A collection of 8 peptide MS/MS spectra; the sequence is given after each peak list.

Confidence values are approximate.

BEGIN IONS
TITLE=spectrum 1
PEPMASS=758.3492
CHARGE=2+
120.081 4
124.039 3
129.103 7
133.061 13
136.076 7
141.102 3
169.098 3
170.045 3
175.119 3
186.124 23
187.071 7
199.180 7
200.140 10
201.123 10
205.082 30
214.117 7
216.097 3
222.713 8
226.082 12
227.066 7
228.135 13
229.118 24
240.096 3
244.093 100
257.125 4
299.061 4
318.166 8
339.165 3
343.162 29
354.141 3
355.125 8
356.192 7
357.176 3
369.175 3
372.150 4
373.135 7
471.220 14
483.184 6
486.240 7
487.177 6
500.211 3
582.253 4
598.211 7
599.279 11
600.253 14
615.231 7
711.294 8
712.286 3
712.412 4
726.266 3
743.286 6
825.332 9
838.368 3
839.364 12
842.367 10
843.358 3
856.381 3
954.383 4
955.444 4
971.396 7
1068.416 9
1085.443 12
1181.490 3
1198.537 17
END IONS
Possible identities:
#1 DQVQQNEENLIDA (99%)
Molecular formula: C61H98N18O27
Precursor error: -0.7 ppm
Share of listed intensity explained: 66%
Peak assignments: 187.071 = y2-H2O; 200.140 = int QV-CO; 201.123 = int ID-CO; 205.082 = y2; 216.097 = a2; 226.082 = b2-H2O; 227.066 = b2-NH3; 228.135 = int QV; 229.118 = int ID; 244.093 = b2; 257.125 = int QQ; 318.166 = y3; 339.165 = int ENL-H2O; 343.162 = b3; 354.141 = int QNE-H2O; 355.125 = int NEE-H2O; 356.192 = int QVQ; 357.176 = int ENL; 372.150 = int QNE; 373.135 = int NEE; 471.220 = b4; 487.177 = int NEEN; 500.211 = int QQNE; 582.253 = b5-NH3; 599.279 = b5; 825.332 = b7-NH3; 842.367 = b7; 954.383 = b8-NH3; 1068.416 = b9-NH3; 1085.443 = b9; 1198.537 = b10

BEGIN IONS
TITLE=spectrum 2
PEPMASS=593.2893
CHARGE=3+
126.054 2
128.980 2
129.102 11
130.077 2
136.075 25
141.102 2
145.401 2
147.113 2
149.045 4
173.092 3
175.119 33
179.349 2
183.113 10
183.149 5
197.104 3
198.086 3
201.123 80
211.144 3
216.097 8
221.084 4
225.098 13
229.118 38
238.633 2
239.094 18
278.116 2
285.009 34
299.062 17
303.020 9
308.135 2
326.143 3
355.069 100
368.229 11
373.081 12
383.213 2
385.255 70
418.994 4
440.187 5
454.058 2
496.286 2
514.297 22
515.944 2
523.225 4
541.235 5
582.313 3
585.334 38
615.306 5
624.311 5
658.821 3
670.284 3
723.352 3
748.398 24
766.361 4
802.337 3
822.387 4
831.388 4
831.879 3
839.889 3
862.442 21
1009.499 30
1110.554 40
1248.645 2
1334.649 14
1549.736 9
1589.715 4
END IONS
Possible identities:
#1 VESQSHTFNYAEPLR (99%)
Molecular formula: C78H116N22O26
Precursor error: +1.7 ppm
Share of listed intensity explained: 65%
Peak assignments: 136.075 = imm Y; 175.119 = y1; 183.149 = int PL-CO; 197.104 = int SH-CO; 198.086 = int SQ-H2O; 201.123 = a2; 211.144 = int PL; 216.097 = int SQ; 225.098 = int SH; 229.118 = b2; 278.116 = int NY; 326.143 = b6-NH3++; 368.229 = y3-NH3; 385.255 = y3; 440.187 = int SQSH; 496.286 = y4-H2O; 514.297 = y4; 585.334 = y5; 615.306 = y10-H2O++; 624.311 = y10++; 658.821 = y11-H2O++; 748.398 = y6; 766.361 = y13-H2O++; 831.388 = y14-NH3++; 839.889 = y14++; 862.442 = y7; 1009.499 = y8; 1110.554 = y9; 1334.649 = y11; 1549.736 = y13

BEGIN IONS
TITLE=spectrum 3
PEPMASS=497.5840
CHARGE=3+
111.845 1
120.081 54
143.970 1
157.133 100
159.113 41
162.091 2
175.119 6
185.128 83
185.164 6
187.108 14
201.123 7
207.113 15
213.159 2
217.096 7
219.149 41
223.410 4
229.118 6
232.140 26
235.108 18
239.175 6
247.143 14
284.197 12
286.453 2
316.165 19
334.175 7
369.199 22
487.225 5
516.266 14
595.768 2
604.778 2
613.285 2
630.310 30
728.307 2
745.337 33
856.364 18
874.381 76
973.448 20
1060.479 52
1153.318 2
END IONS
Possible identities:
#1 ALVFSVEDNFHGR (99%)
Molecular formula: C67H99N19O20
Precursor error: -0.8 ppm
Share of listed intensity explained: 97%
Peak assignments: 120.081 = imm F; 157.133 = a2; 159.113 = int SV-CO; 175.119 = y1; 185.128 = b2; 185.164 = int LV-CO; 187.108 = int SV; 201.123 = int VE-CO; 207.113 = int FS-CO; 213.159 = int LV; 217.096 = int FS-H2O; 219.149 = int VF-CO; 229.118 = int VE; 232.140 = y2; 235.108 = int FS; 247.143 = int VF; 284.197 = b3; 316.165 = int VFS-H2O; 334.175 = int VFS; 369.199 = y3; 487.225 = y8++; 516.266 = y4; 595.768 = y10-NH3++; 613.285 = y5-NH3; 630.310 = y5; 728.307 = y6-NH3; 745.337 = y6; 856.364 = y7-H2O; 874.381 = y7; 973.448 = y8; 1060.479 = y9

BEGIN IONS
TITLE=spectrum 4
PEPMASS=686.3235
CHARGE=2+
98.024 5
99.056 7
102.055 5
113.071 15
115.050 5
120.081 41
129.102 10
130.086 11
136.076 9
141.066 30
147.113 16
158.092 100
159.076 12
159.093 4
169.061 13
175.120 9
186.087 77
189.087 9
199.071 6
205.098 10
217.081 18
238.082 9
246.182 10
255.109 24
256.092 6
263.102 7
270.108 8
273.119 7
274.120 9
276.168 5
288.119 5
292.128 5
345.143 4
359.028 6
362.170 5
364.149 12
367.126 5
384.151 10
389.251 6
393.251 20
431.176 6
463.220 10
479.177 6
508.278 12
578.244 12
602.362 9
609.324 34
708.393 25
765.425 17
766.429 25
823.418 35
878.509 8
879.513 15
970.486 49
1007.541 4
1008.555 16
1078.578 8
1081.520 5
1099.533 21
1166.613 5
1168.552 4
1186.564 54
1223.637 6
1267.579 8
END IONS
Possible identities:
#1 NASEFDVTDFVK (99%)
Molecular formula: C61H90N14O22
Precursor error: -2.2 ppm
Share of listed intensity explained: 75%
Peak assignments: 102.055 = imm E; 120.081 = imm F; 129.102 = y1-H2O; 130.086 = y1-NH3; 141.066 = int AS-H2O; 147.113 = y1; 158.092 = a2; 159.076 = int AS; 169.061 = b2-NH3; 186.087 = b2; 189.087 = int SE-CO; 199.071 = int SE-H2O; 217.081 = int SE; 246.182 = y2; 255.109 = b3-H2O; 256.092 = b3-NH3; 263.102 = int FD; 270.108 = int ASE-H2O; 273.119 = b3; 288.119 = int ASE; 362.170 = int FDV; 364.149 = int SEF; 384.151 = b4-H2O; 393.251 = y3; 431.176 = int DVTD; 463.220 = int FDVT; 479.177 = int SEFD; 508.278 = y4; 609.324 = y5; 708.393 = y6; 823.418 = y7; 970.486 = y8; 1081.520 = y9-H2O; 1099.533 = y9; 1168.552 = y10-H2O; 1186.564 = y10

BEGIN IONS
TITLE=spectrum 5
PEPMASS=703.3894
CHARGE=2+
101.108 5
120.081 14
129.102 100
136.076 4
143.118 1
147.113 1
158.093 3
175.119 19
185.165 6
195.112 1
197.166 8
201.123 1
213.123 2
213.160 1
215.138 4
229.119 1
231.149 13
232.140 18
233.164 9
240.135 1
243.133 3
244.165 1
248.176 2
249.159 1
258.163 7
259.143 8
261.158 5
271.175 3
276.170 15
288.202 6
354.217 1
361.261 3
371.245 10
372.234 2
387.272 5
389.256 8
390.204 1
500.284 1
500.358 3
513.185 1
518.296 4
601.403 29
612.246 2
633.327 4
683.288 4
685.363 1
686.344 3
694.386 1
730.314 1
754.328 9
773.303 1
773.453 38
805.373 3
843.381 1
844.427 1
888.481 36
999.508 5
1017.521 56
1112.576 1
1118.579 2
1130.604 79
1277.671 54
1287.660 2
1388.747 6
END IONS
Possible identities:
#1 KFLEDGDTLVIR (99%)
Molecular formula: C63H104N16O20
Precursor error: +2.1 ppm
Share of listed intensity explained: 70%
Peak assignments: 101.108 = a1; 120.081 = imm F; 158.093 = y1-NH3; 175.119 = y1; 185.165 = int LV-CO; 213.160 = int LV; 215.138 = int TL; 233.164 = int FL-CO; 243.133 = int LE; 248.176 = a2; 258.163 = b2-H2O; 259.143 = b2-NH3; 261.158 = int FL; 271.175 = y2-NH3; 276.170 = b2; 288.202 = y2; 361.261 = a3; 371.245 = b3-H2O; 372.234 = b3-NH3; 387.272 = y3; 389.256 = b3; 390.204 = int FLE; 500.284 = b4-H2O; 500.358 = y4; 518.296 = b4; 601.403 = y5; 633.327 = b5; 694.386 = precursor-H2O++; 773.453 = y7; 805.373 = b7; 888.481 = y8; 999.508 = y9-H2O; 1017.521 = y9; 1118.579 = b10; 1130.604 = y10; 1277.671 = y11

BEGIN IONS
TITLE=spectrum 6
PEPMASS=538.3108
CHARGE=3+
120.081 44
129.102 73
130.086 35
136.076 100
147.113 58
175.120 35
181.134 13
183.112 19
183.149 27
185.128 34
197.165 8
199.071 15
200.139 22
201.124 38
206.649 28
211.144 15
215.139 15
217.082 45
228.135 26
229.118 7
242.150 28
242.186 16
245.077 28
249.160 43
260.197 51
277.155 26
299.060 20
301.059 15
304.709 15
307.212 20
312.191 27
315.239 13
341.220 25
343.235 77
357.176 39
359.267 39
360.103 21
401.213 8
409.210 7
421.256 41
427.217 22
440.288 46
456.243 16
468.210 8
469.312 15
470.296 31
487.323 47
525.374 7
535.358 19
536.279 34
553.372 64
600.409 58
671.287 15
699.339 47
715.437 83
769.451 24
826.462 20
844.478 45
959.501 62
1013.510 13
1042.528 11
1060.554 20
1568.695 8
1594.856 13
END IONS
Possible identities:
#1 KITPLTDEDIQVLK (99%)
Molecular formula: C72H125N17O24
Precursor error: +1.4 ppm
Share of listed intensity explained: 69%
Peak assignments: 129.102 = y1-H2O; 130.086 = y1-NH3; 147.113 = y1; 183.149 = int PL-CO; 199.071 = int TD-H2O; 200.139 = int QV-CO; 201.124 = int DI-CO; 211.144 = int PL; 215.139 = int IT; 217.082 = int TD; 228.135 = int QV; 229.118 = int DI; 242.150 = int IQ; 242.186 = b2; 245.077 = int DE; 260.197 = y2; 312.191 = int ITP; 315.239 = a3; 341.220 = int IQV; 343.235 = b3; 357.176 = int DIQ; 359.267 = y3; 360.103 = int DED; 427.217 = int PLTD; 440.288 = b4; 456.243 = int DIQV; 469.312 = y4-H2O; 470.296 = y4-NH3; 487.323 = y4; 525.374 = a5; 535.358 = b5-H2O; 553.372 = b5; 600.409 = y5; 671.287 = int PLTDED; 715.437 = y6; 769.451 = b7; 826.462 = y7-H2O; 844.478 = y7; 959.501 = y8; 1013.510 = b9; 1060.554 = y9

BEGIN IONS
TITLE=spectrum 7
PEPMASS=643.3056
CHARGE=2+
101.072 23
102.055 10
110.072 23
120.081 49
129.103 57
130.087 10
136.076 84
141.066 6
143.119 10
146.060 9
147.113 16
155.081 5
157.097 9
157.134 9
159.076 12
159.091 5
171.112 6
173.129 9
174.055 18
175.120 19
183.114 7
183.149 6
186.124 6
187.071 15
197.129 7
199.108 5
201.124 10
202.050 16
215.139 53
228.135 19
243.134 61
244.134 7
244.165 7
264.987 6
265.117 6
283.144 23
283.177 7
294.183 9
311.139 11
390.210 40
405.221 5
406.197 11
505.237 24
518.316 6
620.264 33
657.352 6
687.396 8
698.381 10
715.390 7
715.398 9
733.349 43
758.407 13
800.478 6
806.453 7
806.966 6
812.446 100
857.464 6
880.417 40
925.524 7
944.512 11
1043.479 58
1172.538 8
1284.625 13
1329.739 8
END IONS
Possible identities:
#1 IEYFLDDGASR (99%)
Molecular formula: C57H84N14O20
Precursor error: -1.5 ppm
Share of listed intensity explained: 50%
Peak assignments: 102.055 = imm E; 120.081 = imm F; 136.076 = imm Y; 141.066 = int AS-H2O; 159.076 = int AS; 175.120 = y1; 215.139 = a2; 243.134 = b2; 283.144 = int YF-CO; 311.139 = int YF; 390.210 = y4; 406.197 = b3; 505.237 = y5; 620.264 = y6; 733.349 = y7; 880.417 = y8; 1043.479 = y9

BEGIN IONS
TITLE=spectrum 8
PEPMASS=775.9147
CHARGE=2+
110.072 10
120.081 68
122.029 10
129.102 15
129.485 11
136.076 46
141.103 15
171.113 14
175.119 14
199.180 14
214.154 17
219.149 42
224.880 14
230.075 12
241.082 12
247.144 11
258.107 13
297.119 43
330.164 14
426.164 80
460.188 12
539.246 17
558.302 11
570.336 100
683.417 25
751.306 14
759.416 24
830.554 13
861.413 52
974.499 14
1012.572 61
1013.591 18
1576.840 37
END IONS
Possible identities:
#1 (-17.03)-QGQEITEVLPQGLR (90%)
Molecular formula: C67H111N19O23
Precursor error: +3.1 ppm
Share of listed intensity explained: 41%
Peak assignments: 175.119 = y1; 297.119 = b3; 330.164 = int TEV; 426.164 = b4; 539.246 = b5; 570.336 = y5; 683.417 = y6; 1012.572 = y9

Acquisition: Source organism: Verticillium dahliae JR2. enzyme=trypsin. MS/MS acquired on Q Exactive HF. Where isotope peaks gave a fragment's charge, it was converted to its singly charged m/z.